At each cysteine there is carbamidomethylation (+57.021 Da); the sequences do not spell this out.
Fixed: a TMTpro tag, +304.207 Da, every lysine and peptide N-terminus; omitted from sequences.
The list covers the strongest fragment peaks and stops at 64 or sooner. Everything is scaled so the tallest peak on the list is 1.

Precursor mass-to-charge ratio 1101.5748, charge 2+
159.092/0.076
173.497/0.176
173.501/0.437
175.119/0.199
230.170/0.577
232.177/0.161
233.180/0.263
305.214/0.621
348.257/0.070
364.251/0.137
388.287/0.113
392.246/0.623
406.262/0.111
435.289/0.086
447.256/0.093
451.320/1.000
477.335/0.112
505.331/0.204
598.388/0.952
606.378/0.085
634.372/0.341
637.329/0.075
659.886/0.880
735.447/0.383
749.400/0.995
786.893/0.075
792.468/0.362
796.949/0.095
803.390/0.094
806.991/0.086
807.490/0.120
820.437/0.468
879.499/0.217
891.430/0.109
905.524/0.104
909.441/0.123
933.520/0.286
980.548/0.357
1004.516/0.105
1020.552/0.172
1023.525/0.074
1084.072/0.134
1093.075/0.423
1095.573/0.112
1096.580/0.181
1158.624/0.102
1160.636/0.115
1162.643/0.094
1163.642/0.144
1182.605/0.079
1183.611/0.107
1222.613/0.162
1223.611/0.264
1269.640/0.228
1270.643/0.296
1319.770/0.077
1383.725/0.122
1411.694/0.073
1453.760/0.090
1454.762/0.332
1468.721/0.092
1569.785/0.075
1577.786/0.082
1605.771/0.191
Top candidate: SLEDALSSDTSGHFK
Assignment confidence: 99%
Not ruled out: nothing close
Calculated monoisotopic mass: 2201.1461 Da
Explained intensity: 59%
Backbone bonds with an ion: 14 of 14
Neutral mass: 2201.135 Da
Ion assignments: 305.214 cleaved tag, 364.251 a1, 392.246 b1, 451.320 y1, 477.335 a2, 505.331 b2, 598.388 y2, 606.378 a3, 634.372 b3, 735.447 y3, 749.400 b4, 792.468 y4, 820.437 b5, 879.499 y5, 905.524 a6, 933.520 b6, 980.548 y6, 1020.552 b7, 1093.075 precursor-NH3 2+, 1095.573 y7, 1182.605 y8, 1183.611 y8 13C, 1222.613 b9, 1269.640 y9, 1270.643 y9 13C, 1453.760 y11

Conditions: The specimen is from Rattus norvegicus. The sample: material: whole brain. The protein sample was treated with trypsin for digestion. Note that the data were acquired on Orbitrap Fusion with HCD fragmentation.